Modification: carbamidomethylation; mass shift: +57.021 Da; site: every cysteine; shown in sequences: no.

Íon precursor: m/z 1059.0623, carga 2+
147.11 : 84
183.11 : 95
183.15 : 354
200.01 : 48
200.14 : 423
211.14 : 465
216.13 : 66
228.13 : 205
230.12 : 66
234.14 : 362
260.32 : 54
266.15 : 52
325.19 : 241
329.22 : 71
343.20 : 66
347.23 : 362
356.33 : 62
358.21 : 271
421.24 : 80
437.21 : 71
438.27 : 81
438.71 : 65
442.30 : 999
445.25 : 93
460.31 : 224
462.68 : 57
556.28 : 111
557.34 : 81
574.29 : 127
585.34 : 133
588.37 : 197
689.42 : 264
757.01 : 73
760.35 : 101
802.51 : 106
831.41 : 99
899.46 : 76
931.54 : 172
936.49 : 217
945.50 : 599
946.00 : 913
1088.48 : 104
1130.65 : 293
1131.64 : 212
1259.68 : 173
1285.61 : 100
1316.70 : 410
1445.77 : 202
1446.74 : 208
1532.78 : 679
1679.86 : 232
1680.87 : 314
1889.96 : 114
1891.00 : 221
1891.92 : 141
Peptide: NLPLFSEGEAQELTQILSK [almost certain]
Modifications: none
Molecular formula: C94H153N23O32
Monoisotopic mass: 2116.1052 Da
Precursor error: +2.3 ppm
Explained intensity: 84%
Species: Mus musculus
Order not fixed by the main ion series: N1-L2, A10-Q11
Fragment matches:
147.11 : 84 "y1"
183.11 : 95 "?"
183.15 : 354 "internal LP-CO"
200.01 : 48 "?"
200.14 : 423 "a2"
211.14 : 465 "internal LP"
216.13 : 66 "y2-H2O"
228.13 : 205 "b2"
230.12 : 66 "internal TQ"
234.14 : 362 "y2"
260.32 : 54 "?"
266.15 : 52 "?"
325.19 : 241 "b3"
329.22 : 71 "y3-H2O"
343.20 : 66 "internal LTQ"
347.23 : 362 "y3"
356.33 : 62 "?"
358.21 : 271 "internal PLF"
421.24 : 80 "b4-NH3"
437.21 : 71 "?"
438.27 : 81 "b4"
438.71 : 65 "?"
442.30 : 999 "y4-H2O"
445.25 : 93 "internal PLFS"
460.31 : 224 "y4"
462.68 : 57 "?"
556.28 : 111 "?"
557.34 : 81 "a5"
574.29 : 127 "internal PLFSE"
585.34 : 133 "b5"
588.37 : 197 "y5"
689.42 : 264 "y6"
757.01 : 73 "?"
760.35 : 101 "?"
802.51 : 106 "y7"
831.41 : 99 "y15-H2O^2"
899.46 : 76 "?"
931.54 : 172 "y8"
936.49 : 217 "y17-H2O^2"
945.50 : 599 "y17^2"
946.00 : 913 "y17^2 iso1"
1088.48 : 104 "?"
1130.65 : 293 "y10"
1131.64 : 212 "?"
1259.68 : 173 "y11"
1285.61 : 100 "?"
1316.70 : 410 "y12"
1445.77 : 202 "y13"
1446.74 : 208 "?"
1532.78 : 679 "y14"
1679.86 : 232 "y15"
1680.87 : 314 "y15 iso1"
1889.96 : 114 "y17"
1891.00 : 221 "?"
1891.92 : 141 "?"

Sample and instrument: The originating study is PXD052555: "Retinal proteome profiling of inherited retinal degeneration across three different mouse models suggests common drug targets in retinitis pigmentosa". Material from Mus musculus was analysed. Conditions of this sample: material: retina; genotype: wild type; health: healthy; time: postnatal day 38; setting: dark rearing to postnatal day 28, then cyclic light rearing for 9 days; sex: female. Enzyme: trypsin. Setup: Q Exactive, HCD.